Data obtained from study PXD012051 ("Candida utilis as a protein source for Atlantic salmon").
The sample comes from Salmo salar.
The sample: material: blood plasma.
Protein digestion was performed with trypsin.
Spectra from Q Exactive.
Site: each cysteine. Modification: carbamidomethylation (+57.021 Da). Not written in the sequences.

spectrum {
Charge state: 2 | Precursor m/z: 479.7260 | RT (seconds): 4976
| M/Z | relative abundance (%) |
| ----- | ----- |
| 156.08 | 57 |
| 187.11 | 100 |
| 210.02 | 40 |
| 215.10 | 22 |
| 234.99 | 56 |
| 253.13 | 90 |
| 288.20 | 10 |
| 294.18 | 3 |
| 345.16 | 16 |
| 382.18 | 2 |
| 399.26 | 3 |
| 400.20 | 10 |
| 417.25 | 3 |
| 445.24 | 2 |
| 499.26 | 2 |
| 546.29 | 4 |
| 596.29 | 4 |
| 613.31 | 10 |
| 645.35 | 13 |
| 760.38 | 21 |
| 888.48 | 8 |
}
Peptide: DVMNVFPH
ID confidence: 99%
Other contenders: none in contention
Modifications: none
Molecular formula: C43H63N11O12S
Monoisotopic mass: 957.4378 Da
Bond coverage: 5 of 7
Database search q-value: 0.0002
Organism: Salmo salar
Neutral mass: 957.437 Da
Termini: one end was not made by the enzyme
Peak labels: 187.11 = a2, 253.13 = y2, 156.08 = y1, 215.10 = b2, 345.16 = internal VMN, 613.31 = y5, 400.20 = y3, 596.29 = y5-NH3, 382.18 = y3-H2O